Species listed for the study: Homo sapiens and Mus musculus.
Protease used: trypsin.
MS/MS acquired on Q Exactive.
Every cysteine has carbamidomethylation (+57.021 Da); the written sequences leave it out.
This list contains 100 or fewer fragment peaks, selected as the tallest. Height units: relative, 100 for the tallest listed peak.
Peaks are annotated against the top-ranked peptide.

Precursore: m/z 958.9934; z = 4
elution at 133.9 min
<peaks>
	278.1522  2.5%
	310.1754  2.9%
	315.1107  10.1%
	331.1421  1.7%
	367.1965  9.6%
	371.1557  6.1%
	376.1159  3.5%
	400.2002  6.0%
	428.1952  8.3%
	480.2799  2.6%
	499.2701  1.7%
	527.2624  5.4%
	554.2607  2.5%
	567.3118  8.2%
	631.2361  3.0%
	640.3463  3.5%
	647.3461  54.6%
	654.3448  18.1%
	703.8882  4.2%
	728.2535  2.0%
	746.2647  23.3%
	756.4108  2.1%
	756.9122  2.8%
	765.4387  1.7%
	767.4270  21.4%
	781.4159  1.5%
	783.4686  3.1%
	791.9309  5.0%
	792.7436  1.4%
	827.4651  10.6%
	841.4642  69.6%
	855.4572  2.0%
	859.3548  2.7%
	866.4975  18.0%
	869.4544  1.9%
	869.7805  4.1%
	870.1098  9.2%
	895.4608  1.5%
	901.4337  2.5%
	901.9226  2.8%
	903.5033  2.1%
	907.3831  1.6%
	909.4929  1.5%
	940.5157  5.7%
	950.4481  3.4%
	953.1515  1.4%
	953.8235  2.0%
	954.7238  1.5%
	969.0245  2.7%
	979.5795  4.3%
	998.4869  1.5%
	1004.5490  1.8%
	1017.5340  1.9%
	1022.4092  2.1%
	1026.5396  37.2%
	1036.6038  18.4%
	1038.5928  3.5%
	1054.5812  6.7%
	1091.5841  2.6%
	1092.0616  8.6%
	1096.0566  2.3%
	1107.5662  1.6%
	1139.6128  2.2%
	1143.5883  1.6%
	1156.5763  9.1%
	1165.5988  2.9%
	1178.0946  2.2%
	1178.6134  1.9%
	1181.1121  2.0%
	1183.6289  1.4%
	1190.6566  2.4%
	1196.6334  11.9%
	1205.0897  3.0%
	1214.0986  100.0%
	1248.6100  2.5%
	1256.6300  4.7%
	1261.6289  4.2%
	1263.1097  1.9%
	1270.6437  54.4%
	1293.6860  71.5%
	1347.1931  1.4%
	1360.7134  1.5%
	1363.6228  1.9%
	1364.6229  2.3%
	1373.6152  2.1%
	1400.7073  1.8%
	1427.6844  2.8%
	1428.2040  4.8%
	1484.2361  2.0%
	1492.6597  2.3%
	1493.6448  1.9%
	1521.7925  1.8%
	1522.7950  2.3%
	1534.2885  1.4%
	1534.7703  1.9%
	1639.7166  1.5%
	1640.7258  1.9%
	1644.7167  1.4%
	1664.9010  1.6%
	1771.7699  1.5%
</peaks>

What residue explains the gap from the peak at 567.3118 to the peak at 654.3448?
For a gap of 87.0330, the match is serine (S), with residue mass 87.0320.

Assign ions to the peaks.
310.1754 y2, 367.1965 y3, 480.2799 y4, 567.3118 y5, 654.3448 y6, 767.4270 y7, 866.4975 y8, 979.5795 y9, 1036.6038 y10, 1196.6334 y11, 1293.6860 y12, 647.3461 y12++, 703.8882 y13++, 1521.7925 y14, 998.4869 y28+++, 783.4686 b7, 1054.5812 b10, 1183.6289 b11, 756.4108 b14++, 791.9309 b15++, 841.4642 b16++, 940.5157 b18++, 969.0245 b19++, 1026.5396 b20++, 1092.0616 b21++, 1156.5763 b22++, 1214.0986 b23++, 1270.6437 b24++, 1427.6844 b27++, 1484.2361 b28++, 1178.6134 y11-H2O, 1664.9010 b16-NH3, 1017.5340 b20-H2O++, 1205.0897 b23-H2O++, 1261.6289 b24-H2O++, 954.7238 parent-NH3++++, 315.1107 int(PCG), 331.1421 int(CGL), 371.1557 int(PTGD), 376.1159 int(DME), 428.1952 int(LPCG), 527.2624 int(PCGLV), 631.2361 int(PTGDME), 640.3463 int(PCGLVL), 756.9122 b14++ iso1, 1522.7950 y14 iso1

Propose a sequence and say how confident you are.
LAVTRLEGVDEATRAVPTGDMEDLPCGLVLSSIGYK, 0.99

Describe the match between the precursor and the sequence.
We calculate m/z 958.9919, so the error is +1.5 ppm.